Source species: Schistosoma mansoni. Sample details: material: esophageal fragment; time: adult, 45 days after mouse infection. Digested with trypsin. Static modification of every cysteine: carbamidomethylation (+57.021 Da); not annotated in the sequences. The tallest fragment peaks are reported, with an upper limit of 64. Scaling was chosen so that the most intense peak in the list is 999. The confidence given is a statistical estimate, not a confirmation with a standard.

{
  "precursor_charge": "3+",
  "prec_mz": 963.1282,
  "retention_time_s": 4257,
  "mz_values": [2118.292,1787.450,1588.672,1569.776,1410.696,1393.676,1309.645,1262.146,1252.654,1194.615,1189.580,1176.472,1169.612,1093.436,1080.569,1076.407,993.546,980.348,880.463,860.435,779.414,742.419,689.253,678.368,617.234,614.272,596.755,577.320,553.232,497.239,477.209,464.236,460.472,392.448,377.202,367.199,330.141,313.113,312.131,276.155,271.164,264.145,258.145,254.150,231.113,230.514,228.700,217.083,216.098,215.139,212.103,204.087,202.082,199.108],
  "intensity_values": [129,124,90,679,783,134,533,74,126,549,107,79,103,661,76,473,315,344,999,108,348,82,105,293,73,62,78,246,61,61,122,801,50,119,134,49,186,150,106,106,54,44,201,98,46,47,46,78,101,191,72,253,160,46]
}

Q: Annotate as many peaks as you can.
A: 276.155 is y2 +EK; 377.202 is y3 +T; 464.236 is y4 +S; 577.320 is y5 +I; 678.368 is y6 +T; 779.414 is y7 +T; 880.463 is y8 +T; 993.546 is y9 +L; 1080.569 is y10 +S; 1194.615 is y11 +N; 1309.645 is y12 +D; 1410.696 is y13 +T; 202.082 is b2 +NS; 330.141 is b3 +Q; 477.209 is b4 +F; 980.348 is b8; 1093.436 is b9 +L; 258.145 is y2-H2O; 1393.676 is y13-NH3; 312.131 is b3-H2O; 313.113 is b3-NH3; 689.253 is b6-NH3; 1076.407 is b9-NH3; 215.139 is int TL; 216.098 is int SQ; 217.083 is int TD

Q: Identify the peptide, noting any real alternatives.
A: NSQFNDCNLVATLTDNSLTTTISTEK, 0.99

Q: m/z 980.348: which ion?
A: mz=980.348; ion=b8; description=the first 8 residues (NSQFNDCN), charge 1+

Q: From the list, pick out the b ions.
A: b2, b3, b4, b8 and b9.

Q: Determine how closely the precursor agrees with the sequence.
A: The mass error is +2.6 ppm, as the calculated m/z is 963.1257.

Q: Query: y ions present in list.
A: y2, y3, y4, y5, y6, y7, y8, y9, y10, y11, y12 and y13.